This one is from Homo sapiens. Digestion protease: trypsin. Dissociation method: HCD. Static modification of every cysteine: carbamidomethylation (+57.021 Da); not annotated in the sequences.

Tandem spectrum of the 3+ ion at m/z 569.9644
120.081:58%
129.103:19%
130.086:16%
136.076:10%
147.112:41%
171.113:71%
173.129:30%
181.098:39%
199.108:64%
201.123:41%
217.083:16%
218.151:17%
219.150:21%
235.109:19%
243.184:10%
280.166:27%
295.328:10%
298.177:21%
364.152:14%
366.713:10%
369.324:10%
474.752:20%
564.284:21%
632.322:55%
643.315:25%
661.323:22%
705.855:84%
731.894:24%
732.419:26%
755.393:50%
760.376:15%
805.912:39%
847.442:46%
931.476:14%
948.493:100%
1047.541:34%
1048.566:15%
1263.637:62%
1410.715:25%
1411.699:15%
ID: PTVFSEVTDNMRIAK
Estimated probability: 99%
Modified residues: none
Bond coverage: 10 of 14
Protein match: Retinaldehyde dehydrogenase 3 (ALDH1A3, P47895)
Location: 395-409
Neutral mass: 1706.871 Da
Order not shown by the fragments: S5-E6, N10-I13
Explained peaks: 147.112 = y1, 218.151 = y2, 732.419 = y6, 366.713 = y6 2+, 847.442 = y7, 948.493 = y8, 474.752 = y8 2+, 1047.541 = y9, 1263.637 = y11, 632.322 = y11 2+, 1410.715 = y12, 705.855 = y12 2+, 755.393 = y13 2+, 805.912 = y14 2+, 199.108 = b2, 298.177 = b3, 661.323 = b6, 760.376 = b7, 129.103 = y1-H2O, 130.086 = y1-NH3, 201.123 = y2-NH3, 931.476 = y8-NH3, 181.098 = b2-H2O, 280.166 = b3-H2O, 643.315 = b6-H2O, 171.113 = a2, 564.284 = precursor-NH3 3+, 217.083 = internal-SE, 235.109 = internal-FS, 364.152 = internal-FSE, 120.081 = imm F